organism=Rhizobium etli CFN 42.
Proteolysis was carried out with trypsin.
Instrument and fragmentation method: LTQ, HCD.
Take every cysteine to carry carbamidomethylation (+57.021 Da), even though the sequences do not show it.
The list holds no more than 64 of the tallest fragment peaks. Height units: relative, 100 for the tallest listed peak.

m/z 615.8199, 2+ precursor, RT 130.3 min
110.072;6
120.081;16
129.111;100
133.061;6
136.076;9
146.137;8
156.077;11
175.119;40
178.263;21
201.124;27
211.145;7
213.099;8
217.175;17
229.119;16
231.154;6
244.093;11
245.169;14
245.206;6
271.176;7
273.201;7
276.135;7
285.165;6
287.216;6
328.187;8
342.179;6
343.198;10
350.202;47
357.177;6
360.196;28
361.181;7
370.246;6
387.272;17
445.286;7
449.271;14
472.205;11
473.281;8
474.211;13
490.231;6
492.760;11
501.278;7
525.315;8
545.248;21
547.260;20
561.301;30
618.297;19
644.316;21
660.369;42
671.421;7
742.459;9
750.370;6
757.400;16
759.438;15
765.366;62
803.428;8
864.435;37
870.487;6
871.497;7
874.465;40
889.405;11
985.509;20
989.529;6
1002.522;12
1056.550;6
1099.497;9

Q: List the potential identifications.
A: DLQDVVSIADR
Confidence: very high

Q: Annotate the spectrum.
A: 175.119 y1; 201.124 a2; 229.119 b2; 357.177 b3; 361.181 y3; 472.205 b4; 492.760 y9-18^2+; 561.301 y5; 660.369 y6; 759.438 y7; 874.465 y8; 1002.522 y9

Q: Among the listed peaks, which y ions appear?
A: y1, y3, y5, y6, y7, y8 and y9.

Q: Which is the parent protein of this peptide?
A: Inositol-1-monophosphatase (RHE_CH02123, Q2K8C9), residues 43 to 53.

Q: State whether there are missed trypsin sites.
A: Count: 0.